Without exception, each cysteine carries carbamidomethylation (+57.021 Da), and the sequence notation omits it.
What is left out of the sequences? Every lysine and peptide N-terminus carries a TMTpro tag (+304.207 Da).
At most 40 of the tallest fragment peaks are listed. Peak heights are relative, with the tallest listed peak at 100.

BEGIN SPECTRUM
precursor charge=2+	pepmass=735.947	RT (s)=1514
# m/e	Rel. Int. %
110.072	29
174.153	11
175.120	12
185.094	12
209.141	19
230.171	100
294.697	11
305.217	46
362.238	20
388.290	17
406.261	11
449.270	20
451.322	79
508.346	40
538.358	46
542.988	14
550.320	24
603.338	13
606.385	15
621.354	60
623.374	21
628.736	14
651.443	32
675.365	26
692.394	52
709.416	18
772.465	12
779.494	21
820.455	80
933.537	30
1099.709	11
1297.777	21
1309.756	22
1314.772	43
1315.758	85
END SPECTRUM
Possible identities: {"GSTAAQLSK": 0.99}
Modified residues: only the fixed ones
Chemical formula: C51[13C]14H113N13[15N]4O20
Calculated monoisotopic mass: 1469.8699 Da
Explained intensity: 48%
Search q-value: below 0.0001
Observed mass: 1469.879 Da
Ion assignments: [(451.322, "y1"), (538.358, "y2"), (651.443, "y3"), (779.494, "y4"), (362.238, "b1"), (449.270, "b2"), (550.320, "b3"), (621.354, "b4"), (692.394, "b5"), (820.455, "b6"), (933.537, "b7"), (603.338, "b4-18"), (305.217, "whole tag")]

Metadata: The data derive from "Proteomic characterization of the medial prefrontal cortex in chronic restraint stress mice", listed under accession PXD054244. The sample under study is from Mus musculus. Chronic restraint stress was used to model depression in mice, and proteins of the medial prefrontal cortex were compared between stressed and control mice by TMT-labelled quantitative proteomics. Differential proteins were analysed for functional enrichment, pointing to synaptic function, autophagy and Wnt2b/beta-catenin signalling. Conditions of this sample: material: medial prefrontal cortex. For digestion, trypsin was used. Acquired on Orbitrap Fusion Lumos.